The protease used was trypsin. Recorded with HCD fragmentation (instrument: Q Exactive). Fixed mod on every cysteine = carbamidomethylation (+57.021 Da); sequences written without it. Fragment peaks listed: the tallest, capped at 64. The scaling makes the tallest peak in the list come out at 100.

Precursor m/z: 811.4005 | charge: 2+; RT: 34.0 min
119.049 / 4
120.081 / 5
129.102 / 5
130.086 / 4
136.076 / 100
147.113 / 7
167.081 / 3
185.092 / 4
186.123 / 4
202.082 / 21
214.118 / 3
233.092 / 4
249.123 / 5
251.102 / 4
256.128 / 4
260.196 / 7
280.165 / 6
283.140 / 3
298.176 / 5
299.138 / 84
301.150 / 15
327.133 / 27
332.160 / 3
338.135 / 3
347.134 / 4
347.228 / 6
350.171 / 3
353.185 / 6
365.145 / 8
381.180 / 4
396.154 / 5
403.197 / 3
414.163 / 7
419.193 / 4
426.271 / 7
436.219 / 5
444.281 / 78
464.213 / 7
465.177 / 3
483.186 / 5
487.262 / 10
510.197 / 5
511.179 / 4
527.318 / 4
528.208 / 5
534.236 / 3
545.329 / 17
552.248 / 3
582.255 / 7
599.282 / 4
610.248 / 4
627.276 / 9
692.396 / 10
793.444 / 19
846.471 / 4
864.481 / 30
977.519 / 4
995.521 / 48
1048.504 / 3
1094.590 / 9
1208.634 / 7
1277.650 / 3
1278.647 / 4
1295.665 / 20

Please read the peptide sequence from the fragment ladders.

For precursor m/z 811.4005 and charge 2+: neutral mass 1620.786 Da.

y series (read from the C-terminus; start 19.018, water plus a proton):
y1 147.113: +128.095 = K
y2 260.196: +113.083 = L/I
y3 347.228: +87.032 = S
y4 444.281: +97.053 = P
y5 545.329: +101.048 = T
y6 692.396: +147.067 = F
y7 793.444: +101.048 = T
y8 864.481: +71.037 = A
y9 995.521: +131.040 = M
y10 1094.590: +99.069 = V
y11 1208.634: +114.044 = N
y12 1295.665: +87.031 = S
Intact peptide (MH+) less the final y ion: 326.13 = a mass that would fit Y + Y

From a start of one proton (1.007), the b ions read from the N-terminal end:
b2 327.133: +326.126 = a mass that would fit Y + Y
b3 414.163: +87.030 = S
b4 528.208: +114.045 = N
b5 627.276: +99.068 = V

Result: <gap 326.126>SNVMATFTPSLK, incomplete where a mass is shown. L stands for leucine or isoleucine, which have the same mass.

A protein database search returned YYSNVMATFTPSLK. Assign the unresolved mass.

The gap of 326.126 is YY, calculated 326.127.
Total: 1620.786 Da calculated, 1620.786 Da from the precursor.

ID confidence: firm
Explained peaks:
136.076,Y immonium
299.138,a2
444.281,y4
995.521,y9
864.481,y8
327.133,b2
202.082,internal SN
1295.665,y12
793.444,y7
545.329,y5
301.150,internal SNV
692.396,y6
1094.590,y10
627.276,b5
365.145,internal YSN
260.196,y2
147.113,y1
426.271,y4-H2O
464.213,internal YSNV
414.163,b3
1208.634,y11
347.228,y3
280.165,internal PSL-H2O
129.102,y1-H2O
120.081,F immonium
298.176,internal PSL
528.208,b4
249.123,internal TF
510.197,b4-H2O
396.154,b3-H2O
599.282,a5
977.519,y9-H2O
185.092,internal PS
610.248,b5-NH3
527.318,y5-H2O
251.102,internal YS
233.092,internal YS-H2O
1278.647,y12-NH3
186.123,internal NV-CO
511.179,b4-NH3
347.134,internal YSN-H2O
846.471,y8-H2O
130.086,y1-NH3
214.118,internal NV
350.171,internal TFT
167.081,internal PS-H2O
283.140,internal SNV-H2O
332.160,internal TFT-H2O
1277.650,y12-H2O